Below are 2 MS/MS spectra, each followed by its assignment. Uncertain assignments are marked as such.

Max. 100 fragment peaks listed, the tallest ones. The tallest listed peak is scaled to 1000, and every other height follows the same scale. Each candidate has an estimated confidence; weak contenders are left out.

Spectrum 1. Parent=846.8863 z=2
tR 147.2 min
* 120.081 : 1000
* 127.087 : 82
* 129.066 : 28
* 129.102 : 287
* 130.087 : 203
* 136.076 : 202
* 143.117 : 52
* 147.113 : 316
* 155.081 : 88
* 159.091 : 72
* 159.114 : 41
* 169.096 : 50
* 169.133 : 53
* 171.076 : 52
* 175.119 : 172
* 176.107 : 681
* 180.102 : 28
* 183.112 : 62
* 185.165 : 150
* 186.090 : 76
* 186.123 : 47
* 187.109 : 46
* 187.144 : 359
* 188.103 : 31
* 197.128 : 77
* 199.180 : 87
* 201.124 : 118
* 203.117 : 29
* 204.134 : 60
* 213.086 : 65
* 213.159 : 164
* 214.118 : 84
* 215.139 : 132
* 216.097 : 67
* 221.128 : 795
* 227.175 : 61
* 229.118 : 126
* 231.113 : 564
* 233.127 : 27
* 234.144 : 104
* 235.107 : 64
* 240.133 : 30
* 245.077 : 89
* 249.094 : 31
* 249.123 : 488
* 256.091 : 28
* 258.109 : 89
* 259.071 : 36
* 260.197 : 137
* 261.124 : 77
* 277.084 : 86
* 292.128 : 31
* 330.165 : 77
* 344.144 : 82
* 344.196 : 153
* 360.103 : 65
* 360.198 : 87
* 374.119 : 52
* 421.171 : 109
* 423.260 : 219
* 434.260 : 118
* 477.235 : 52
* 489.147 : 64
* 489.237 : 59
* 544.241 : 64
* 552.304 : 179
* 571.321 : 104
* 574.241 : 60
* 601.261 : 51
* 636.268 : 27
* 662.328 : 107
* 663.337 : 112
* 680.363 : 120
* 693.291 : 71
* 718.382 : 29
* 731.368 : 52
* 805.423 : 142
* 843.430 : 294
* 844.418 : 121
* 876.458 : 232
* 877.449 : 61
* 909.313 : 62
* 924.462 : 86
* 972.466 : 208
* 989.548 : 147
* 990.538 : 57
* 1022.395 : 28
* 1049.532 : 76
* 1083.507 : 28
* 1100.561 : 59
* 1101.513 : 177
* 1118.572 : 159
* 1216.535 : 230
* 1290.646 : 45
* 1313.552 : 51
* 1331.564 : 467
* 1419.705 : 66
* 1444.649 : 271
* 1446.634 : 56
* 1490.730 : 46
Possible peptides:
- FTLDDEEYQEYLK, 75%
- another sequence or form, 25%
Precursor neutral mass: 1691.758 Da
What each peak is:
ion	m/z
imm. F	120.081
y1-H2O	129.102
y1-NH3	130.087
imm. Y	136.076
y1	147.113
internal-TL-CO	187.144
internal-TL-H2O	197.128
internal-LD-CO	201.124
internal-TL	215.139
a2	221.128
internal-LD	229.118
b2-H2O	231.113
internal-DE	245.077
b2	249.123
internal-QE	258.109
y2	260.197
internal-YQ	292.128
internal-TLD	330.165
internal-LDD	344.144
b3-H2O	344.196
internal-DDE	360.103
internal-DEE	374.119
internal-EYQ	421.171
y3	423.260
b4	477.235
internal-DDEE	489.147
y4	552.304
y5-NH3	663.337
y5	680.363
y6	843.430
y7	972.466
y8-H2O	1083.507
y8	1101.513
y9	1216.535
y10-H2O	1313.552
y10	1331.564
y11	1444.649

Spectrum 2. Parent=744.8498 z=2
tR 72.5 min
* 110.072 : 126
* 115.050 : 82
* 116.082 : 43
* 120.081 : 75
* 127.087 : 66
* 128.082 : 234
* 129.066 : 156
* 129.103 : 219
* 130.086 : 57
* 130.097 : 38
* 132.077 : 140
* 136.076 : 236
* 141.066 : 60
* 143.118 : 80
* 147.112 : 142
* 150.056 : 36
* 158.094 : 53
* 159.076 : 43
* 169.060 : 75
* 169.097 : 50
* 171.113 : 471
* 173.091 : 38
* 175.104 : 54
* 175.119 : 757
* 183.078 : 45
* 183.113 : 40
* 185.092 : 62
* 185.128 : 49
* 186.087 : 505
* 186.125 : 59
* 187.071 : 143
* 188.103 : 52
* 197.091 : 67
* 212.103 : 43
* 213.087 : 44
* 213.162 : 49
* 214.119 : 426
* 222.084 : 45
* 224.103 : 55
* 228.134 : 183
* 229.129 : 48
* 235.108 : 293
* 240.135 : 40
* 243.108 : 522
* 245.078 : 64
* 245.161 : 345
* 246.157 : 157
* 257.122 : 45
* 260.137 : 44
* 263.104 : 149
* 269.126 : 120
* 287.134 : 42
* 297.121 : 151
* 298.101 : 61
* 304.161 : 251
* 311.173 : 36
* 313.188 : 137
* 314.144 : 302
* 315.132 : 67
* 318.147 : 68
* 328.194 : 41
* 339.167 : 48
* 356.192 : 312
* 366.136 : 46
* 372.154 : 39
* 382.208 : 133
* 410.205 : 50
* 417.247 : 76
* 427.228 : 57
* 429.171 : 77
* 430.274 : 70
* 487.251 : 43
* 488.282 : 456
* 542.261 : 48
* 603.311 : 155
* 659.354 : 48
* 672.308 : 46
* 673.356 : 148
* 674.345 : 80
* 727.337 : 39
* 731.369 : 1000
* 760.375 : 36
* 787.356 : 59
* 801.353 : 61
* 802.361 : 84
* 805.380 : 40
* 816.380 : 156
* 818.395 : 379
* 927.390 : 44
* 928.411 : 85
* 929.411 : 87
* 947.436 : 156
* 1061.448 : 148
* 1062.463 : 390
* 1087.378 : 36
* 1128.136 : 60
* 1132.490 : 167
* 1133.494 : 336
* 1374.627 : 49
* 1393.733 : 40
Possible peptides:
- IGGQADESGADALER, 75%
- another sequence or form, 25%
Precursor neutral mass: 1487.685 Da
What each peak is:
ion	m/z
a2	143.118
y1-NH3	158.094
b2	171.113
y1	175.119
b3	228.134
internal-GGQ	243.108
internal-GQA	257.122
y2-NH3	287.134
y2	304.161
internal-GGQA	314.144
a4	328.194
b4-NH3	339.167
b4	356.192
b5-NH3	410.205
y3	417.247
b5	427.228
y4	488.282
b6	542.261
y5	603.311
y6	674.345
y7	731.369
y8	818.395
y9	947.436
y10	1062.463
y11	1133.494

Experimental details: The sample was prepared from Taeniopygia guttata. Recorded for this sample: run type: fraction series; extract: RIPA buffer protein extract, SDS-PAGE in-gel tryptic digest. The enzyme used for digestion was trypsin. Peptides were fragmented with HCD and the spectra were recorded on Q Exactive.